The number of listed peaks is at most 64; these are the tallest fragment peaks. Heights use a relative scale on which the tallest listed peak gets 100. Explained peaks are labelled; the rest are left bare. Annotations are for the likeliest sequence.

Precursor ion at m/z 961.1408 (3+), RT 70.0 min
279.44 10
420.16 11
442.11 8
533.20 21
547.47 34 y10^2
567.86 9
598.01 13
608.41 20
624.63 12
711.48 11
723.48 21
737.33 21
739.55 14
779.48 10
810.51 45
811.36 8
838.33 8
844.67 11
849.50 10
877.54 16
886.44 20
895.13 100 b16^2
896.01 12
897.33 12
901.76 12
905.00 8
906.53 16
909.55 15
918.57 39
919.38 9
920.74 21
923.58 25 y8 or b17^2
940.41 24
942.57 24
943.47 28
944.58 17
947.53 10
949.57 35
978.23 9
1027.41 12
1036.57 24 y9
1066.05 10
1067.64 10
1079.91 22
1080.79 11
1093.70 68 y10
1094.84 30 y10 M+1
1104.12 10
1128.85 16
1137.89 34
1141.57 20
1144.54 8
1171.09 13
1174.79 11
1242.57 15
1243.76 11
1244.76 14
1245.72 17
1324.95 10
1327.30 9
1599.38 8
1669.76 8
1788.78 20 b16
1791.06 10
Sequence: AFQQEGGDAWQQLLTDGLHFSGKGYK [weak, 60%]
Observed mass: 2880.401 Da

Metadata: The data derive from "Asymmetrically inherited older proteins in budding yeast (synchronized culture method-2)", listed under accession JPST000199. The sample analysed here came from Saccharomyces cerevisiae. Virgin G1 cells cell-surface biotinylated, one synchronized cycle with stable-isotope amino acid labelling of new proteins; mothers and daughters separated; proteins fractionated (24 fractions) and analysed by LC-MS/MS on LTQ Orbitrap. Conditions of this sample: run type: fraction series; material: mother cells; time: one synchronized cell cycle from virgin G1 cells; fraction: 2. The proteins were cleaved with trypsin. Instrument: LTQ Orbitrap. Fragment masses are of low resolution, good to about 0.5 m/z.